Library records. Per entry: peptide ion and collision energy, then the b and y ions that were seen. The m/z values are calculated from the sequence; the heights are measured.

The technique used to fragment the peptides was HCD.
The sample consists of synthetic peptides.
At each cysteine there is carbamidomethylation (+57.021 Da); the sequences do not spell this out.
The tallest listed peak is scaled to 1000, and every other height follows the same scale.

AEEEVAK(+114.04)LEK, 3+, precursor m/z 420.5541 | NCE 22
[147.1128,290] (y1)
[201.0870,1000] (b2)
[276.1554,330] (y2)
[316.1923,140] (y4(2+))
[330.1296,120] (b3)
[351.7109,350] (y5(2+))
[389.2395,590] (y3)
[401.2451,250] (y6(2+))
[436.2114,40] (b7(2+))
[459.1722,320] (b4)
[465.7664,100] (y7(2+))
[530.2877,750] (y8(2+))
[558.2406,270] (b5)
[594.8090,290] (y9(2+))
[629.2777,100] (b6)
[631.3774,640] (y4)
[702.4145,720] (y5)
[801.4828,260] (y6)
[871.4156,60] (b7)
[930.5255,70] (y7)
[984.4996,10] (b8)

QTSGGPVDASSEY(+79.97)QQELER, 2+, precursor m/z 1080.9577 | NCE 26
[175.1190,210] (y1)
[230.1135,140] (b2)
[304.1616,300] (y2)
[374.1670,40] (b4)
[417.2456,400] (y3)
[431.1885,140] (b5)
[546.2882,300] (y4)
[627.3097,160] (b7)
[674.3468,220] (y5)
[742.3366,250] (b8)
[802.4053,310] (y6)
[813.3737,50] (b9)
[865.8671,920] (y14(2+))
[894.3778,360] (y15(2+))
[900.4058,60] (b10)
[922.8885,450] (y16(2+))
[966.4045,670] (y17(2+))
[1016.9284,190] (y18(2+))
[1045.4351,580] (y7)
[1174.4777,260] (y8)
[1261.5096,990] (y9)
[1348.5416,1000] (y10)
[1419.5787,870] (y11)
[1534.6057,990] (y12)
[1730.7269,210] (y14)

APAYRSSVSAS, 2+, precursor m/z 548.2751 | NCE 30
[106.0499,480] (y1)
[169.0972,400] (b2)
[177.0870,570] (y2)
[240.1343,230] (b3)
[264.1190,310] (y3)
[416.7192,150] (b8(2+))
[460.2352,770] (b9(2+))
[495.7538,240] (b10(2+))
[512.7565,1000] (y10(2+))
[693.3526,130] (y7)
[733.3628,250] (b7)
[832.4312,810] (b8)
[856.4159,300] (y8)
[919.4632,880] (b9)
[927.4531,740] (y9)
[990.5003,180] (b10)

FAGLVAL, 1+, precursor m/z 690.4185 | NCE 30
[203.1390,40] (y2)
[219.1128,70] (b2)
[276.1343,460] (b3)
[302.2074,110] (y3)
[389.2183,1000] (b4)
[415.2915,30] (y4)
[472.3130,30] (y5)
[488.2867,760] (b5)
[559.3239,390] (b6)

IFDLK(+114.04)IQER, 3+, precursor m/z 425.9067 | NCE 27
[175.1190,150] (y1)
[216.6137,10] (y3(2+))
[261.1598,190] (b2)
[273.1557,30] (y4(2+))
[304.1616,250] (y2)
[366.2080,60] (b5(2+))
[376.1867,240] (b3)
[394.2247,260] (y5(2+))
[422.7500,40] (b6(2+))
[432.2201,830] (y3)
[450.7667,360] (y6(2+))
[489.2708,40] (b4)
[508.2802,190] (y7(2+))
[545.3042,1000] (y4)
[581.8144,390] (y8(2+))
[731.4086,90] (b5)
[787.4421,250] (y5)
[900.5261,70] (y6)
[1015.5531,40] (y7)

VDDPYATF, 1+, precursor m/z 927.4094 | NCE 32
[166.0863,70] (y1)
[215.1026,110] (b2)
[267.1339,210] (y2)
[330.1296,1000] (b3)
[338.1711,60] (y3)
[427.1823,640] (b4)
[590.2457,490] (b5)
[598.2871,480] (y5)
[661.2828,790] (b6)
[762.3304,260] (b7)